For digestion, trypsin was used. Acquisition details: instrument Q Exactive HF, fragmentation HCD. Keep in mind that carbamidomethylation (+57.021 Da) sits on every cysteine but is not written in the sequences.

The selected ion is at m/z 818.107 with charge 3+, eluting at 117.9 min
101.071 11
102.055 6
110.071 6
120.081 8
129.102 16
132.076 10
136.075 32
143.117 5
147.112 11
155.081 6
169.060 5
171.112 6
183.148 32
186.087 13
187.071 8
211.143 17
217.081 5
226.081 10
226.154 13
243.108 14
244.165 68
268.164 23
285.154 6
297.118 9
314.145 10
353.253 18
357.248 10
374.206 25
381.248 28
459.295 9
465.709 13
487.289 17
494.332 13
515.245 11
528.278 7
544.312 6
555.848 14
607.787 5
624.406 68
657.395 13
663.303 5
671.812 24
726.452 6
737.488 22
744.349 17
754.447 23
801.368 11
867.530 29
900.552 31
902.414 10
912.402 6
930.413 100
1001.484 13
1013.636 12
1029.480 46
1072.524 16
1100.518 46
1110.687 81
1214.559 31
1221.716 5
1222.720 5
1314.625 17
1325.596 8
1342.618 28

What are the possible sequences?
LREESEGEVANQPLYLPGLIPK (99%)

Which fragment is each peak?
101.07 imm. Q
102.06 imm. E
129.10 y1-18
136.08 imm. Y
143.12 int(VA-28)
147.11 y1
155.08 int(PG)
169.06 int(EG-18)
171.11 int(VA)
183.15 int(PL-28)
186.09 int(AN)
187.07 int(EG)
211.14 int(PL)
217.08 int(ES)
226.15 y2-18
243.11 int(NQ)
244.17 y2
268.16 int(LPG)
285.15 int(VAN)
314.15 int(ANQ)
357.25 y3
374.21 int(PLY)
381.25 int(LPGL)
465.71 b8(2+)
487.29 int(PLYL)
515.25 b9(2+)
528.28 b4
555.85 y10(2+)
607.79 b11(2+)
624.41 y6
663.30 b12-17(2+)
671.81 b12(2+)
737.49 y7
744.35 b6
801.37 b7
900.55 y8
902.41 a8
912.40 b8-18
930.41 b8
1001.48 a9
1013.64 y9
1029.48 b9
1072.52 a10
1100.52 b10
1110.69 y10
1214.56 b11
1221.72 y11-17
1222.72 y11-17 13C
1314.63 a12
1325.60 b12-17
1342.62 b12

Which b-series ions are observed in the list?
b4, b6, b7, b8, b9, b10, b11 and b12.